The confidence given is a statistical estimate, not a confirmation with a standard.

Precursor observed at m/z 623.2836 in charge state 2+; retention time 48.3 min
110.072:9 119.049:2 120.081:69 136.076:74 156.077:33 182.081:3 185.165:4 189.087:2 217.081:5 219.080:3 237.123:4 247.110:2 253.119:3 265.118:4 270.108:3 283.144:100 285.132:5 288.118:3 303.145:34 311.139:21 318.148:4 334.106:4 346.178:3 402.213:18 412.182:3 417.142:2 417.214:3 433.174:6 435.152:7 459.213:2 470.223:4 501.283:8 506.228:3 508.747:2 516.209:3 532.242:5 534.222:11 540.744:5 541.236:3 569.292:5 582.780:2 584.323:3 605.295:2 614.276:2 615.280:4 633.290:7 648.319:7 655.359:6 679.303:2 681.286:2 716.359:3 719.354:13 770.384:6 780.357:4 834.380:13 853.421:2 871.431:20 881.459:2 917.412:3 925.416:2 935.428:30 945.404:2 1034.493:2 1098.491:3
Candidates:
1. FYTDAM(ox)VVFH [99%]
Modified residues: oxidation on M6
Molecular formula: C59H80N12O16S
Precursor mass error: -0.8 ppm
Matched intensity: 87%
Taxon: Homo sapiens
Neutral mass: 1244.553 Da
Residues the ladder does not order: none
Annotation:
156.077 y1
303.145 y2
402.213 y3
501.283 y4
648.319 y5
719.354 y6
834.380 y7
935.428 y8
1098.491 y9
311.139 b2
412.182 b3
285.132 y2-H2O
655.359 y6-CH4SO
770.384 y7-CH4SO
871.431 y8-CH4SO
917.412 y8-H2O
459.213 y8-H2O^2
1034.493 y9-CH4SO
540.744 y9-H2O^2
681.286 b6-CH4SO
780.357 b7-CH4SO
925.416 b8-H2O
283.144 a2
614.276 parent-H2O^2
189.087 int. TD-CO
217.081 int. TD
219.080 int. AM(ox)
237.123 int. YT-CO
247.110 int. M(ox)V
265.118 int. YT
270.108 int. TDA-H2O
288.118 int. TDA
318.148 int. AM(ox)V
334.106 int. DAM(ox)
346.178 int. M(ox)VV
417.214 int. AM(ox)VV
433.174 int. DAM(ox)V
435.152 int. TDAM(ox)
110.072 immonium H
120.081 immonium F
136.076 immonium Y

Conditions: The material is from Homo sapiens. Spectra were acquired by HCD fragmentation.